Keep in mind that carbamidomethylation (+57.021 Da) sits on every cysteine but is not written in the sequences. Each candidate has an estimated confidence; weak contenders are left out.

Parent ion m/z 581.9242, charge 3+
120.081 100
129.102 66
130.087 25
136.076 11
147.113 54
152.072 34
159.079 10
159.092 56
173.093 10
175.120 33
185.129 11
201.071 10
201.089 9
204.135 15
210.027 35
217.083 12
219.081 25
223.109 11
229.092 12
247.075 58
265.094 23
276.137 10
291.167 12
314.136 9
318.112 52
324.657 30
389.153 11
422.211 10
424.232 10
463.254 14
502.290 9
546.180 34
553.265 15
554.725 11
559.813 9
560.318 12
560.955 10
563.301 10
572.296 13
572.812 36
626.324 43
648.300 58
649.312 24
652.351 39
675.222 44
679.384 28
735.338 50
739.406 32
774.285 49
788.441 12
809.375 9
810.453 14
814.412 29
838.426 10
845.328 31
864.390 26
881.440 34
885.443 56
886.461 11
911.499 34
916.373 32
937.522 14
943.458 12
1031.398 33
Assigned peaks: 120.081 [imm F], 129.102 [y1-H2O], 648.300 [y6], 147.113 [y1], 735.338 [y7], 324.657 [y6 2+], 864.390 [y8], 130.087 [y1-NH3], 204.135 [y2], 291.167 [y3], 276.137 [b2], 422.211 [y4], 314.136 [internal-ESP]
Peptide matches:
#1 M(+15.99)KPDFSSAESPEMSGK (very strong)
Mods: oxidation on M1
Theoretical neutral mass: 1742.7491 Da
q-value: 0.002
Neutral mass: 1742.751 Da

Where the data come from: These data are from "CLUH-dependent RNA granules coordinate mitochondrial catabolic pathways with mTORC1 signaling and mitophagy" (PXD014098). The sample material stems from Mus musculus. The sample: material: primary hepatocytes; genotype: liver-specific Cluh knockout. Protein digestion was performed with trypsin. The spectra come from Q Exactive, and fragmentation was by HCD.